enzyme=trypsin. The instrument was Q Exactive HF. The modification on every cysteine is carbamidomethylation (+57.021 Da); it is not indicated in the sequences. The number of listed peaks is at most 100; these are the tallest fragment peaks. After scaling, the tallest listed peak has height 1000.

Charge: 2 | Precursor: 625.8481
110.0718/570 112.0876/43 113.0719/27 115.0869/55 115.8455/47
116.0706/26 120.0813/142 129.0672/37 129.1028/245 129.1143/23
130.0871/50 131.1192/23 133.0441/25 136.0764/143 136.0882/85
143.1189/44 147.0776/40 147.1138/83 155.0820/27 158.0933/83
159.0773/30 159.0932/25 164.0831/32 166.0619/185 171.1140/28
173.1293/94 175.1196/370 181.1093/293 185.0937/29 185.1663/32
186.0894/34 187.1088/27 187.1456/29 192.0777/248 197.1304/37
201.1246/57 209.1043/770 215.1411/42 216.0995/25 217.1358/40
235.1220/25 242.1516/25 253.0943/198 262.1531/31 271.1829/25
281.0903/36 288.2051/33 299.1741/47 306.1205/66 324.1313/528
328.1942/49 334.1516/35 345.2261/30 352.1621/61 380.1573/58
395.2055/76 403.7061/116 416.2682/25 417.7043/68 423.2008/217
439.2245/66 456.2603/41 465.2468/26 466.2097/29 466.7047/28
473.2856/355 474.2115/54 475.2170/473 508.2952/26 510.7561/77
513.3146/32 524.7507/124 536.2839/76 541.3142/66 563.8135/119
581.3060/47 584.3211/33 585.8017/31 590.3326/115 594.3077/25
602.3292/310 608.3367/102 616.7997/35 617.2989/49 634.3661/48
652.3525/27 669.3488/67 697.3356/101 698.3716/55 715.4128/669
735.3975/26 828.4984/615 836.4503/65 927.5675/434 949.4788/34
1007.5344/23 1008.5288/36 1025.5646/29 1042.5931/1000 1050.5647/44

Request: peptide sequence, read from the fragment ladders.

Precursor record: m/z 625.8481 | charge 2+ | neutral mass 1249.682 Da.

y series (read from the C-terminus; start 19.018, water plus a proton):
y1 175.1196: +156.1018 = R
y2 288.2051: +113.0855 = L/I
y3 345.2261: +57.0210 = G
y4 416.2682: +71.0421 = A
y5 473.2856: +57.0174 = G
y6 602.3292: +129.0436 = E
y7 715.4128: +113.0836 = L/I
y8 828.4984: +113.0856 = L/I
y9 927.5675: +99.0691 = V
y10 1042.5931: +115.0256 = D
From the last y ion to the whole peptide (MH+): 208.10 = a gap that fits A + H (order open)

We read the b series from the N-terminus, starting from a proton (1.007):
b2 209.1043: +208.0970 = a gap that fits A + H (order open)
b3 324.1313: +115.0270 = D
b4 423.2008: +99.0695 = V
b5 536.2839: +113.0831 = L/I

These steps get as far as {208.0970}DVLLEGAGLR, leaving the gaps open. L stands for leucine or isoleucine, which have the same mass.

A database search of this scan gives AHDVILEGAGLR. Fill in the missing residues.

AH weighs 208.096, for the gap of 208.0970.
The whole peptide comes to 1249.678 Da, against 1249.682 measured.

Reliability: 99%
Ions assigned: 175.1196: y1 | 288.2051: y2 | 345.2261: y3 | 416.2682: y4 | 473.2856: y5 | 602.3292: y6 | 715.4128: y7 | 828.4984: y8 | 927.5675: y9 | 1042.5931: y10 | 590.3326: y11^2 | 209.1043: b2 | 324.1313: b3 | 423.2008: b4 | 536.2839: b5 | 158.0933: y1-NH3 | 456.2603: y5-NH3 | 584.3211: y6-H2O | 1025.5646: y10-NH3 | 306.1205: b3-H2O | 181.1093: a2 | 395.2055: a4 | 129.0672: GA internal | 143.1189: GL-CO internal | 171.1140: GL internal | 186.0894: GAG internal | 242.1516: AGL internal | 253.0943: HD internal | 299.1741: GAGL internal | 352.1621: HDV internal | 465.2468: HDVI internal | 110.0718: imm(H) | 112.0876: imm(R-NH3) | 129.1143: imm(R)